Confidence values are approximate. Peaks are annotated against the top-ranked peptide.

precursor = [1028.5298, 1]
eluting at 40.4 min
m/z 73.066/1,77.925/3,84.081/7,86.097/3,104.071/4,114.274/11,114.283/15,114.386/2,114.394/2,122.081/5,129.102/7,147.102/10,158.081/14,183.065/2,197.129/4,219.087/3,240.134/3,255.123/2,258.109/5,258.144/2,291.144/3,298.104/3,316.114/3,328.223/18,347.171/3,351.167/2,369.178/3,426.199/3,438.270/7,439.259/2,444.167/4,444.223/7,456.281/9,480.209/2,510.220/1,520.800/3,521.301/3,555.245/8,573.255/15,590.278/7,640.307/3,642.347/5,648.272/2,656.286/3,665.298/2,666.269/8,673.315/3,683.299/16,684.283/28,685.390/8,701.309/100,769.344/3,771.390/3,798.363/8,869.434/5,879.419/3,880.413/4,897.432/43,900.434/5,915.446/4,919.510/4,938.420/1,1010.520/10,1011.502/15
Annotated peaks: Imm-K-NH3 84.08, Imm-L/I 86.10, int(PV) 197.13, int(EQ) 258.11, b2 258.14, int(EGE-H2O) 298.10, int(EGE) 316.11, y3 328.22, b4-H2O 426.20, y4-H2O 438.27, y4-NH3 439.26, y4 456.28, b5-H2O 555.25, b5 573.26, a6 673.32, b6-H2O 683.30, b6-NH3 684.28, b6 701.31, y7 771.39, b7 798.36, a8 869.43, b8-H2O 879.42, b8-NH3 880.41, b8 897.43, y8 900.43, precursor-H2O 1010.52, precursor-NH3 1011.50
Plausible peptides:
* KEGEEQPVL (very strong)
Calculated monoisotopic mass: 1027.5186 Da | Cleavages seen: 6 of 8 | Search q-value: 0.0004 | Protein: E3 ubiquitin-protein ligase UBR5 (UBR5, O95071) | Neutral mass: 1027.523 Da | Order taken from the database: G3-E5

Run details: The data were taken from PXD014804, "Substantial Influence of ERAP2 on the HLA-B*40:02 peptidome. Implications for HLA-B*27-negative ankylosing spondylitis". Source organism: Homo sapiens. HLA class I peptides immunopurified from 1x10^9 cells with W6/32 antibody, eluted with 1% TFA, 5 kDa filtered; Reprosil C18-Aqua capillary column, 180 min 7-40% acetonitrile gradient, Q Exactive Plus data-dependent MS/MS. Sample details: strain: HMy2.C1R transfected with HLA-B*40:02; material: B lymphoblastoid cells; extract: HLA class I-bound peptides (W6/32 immunoaffinity, acid elution). Protease digestion: not performed. Which fragmentation method? HCD.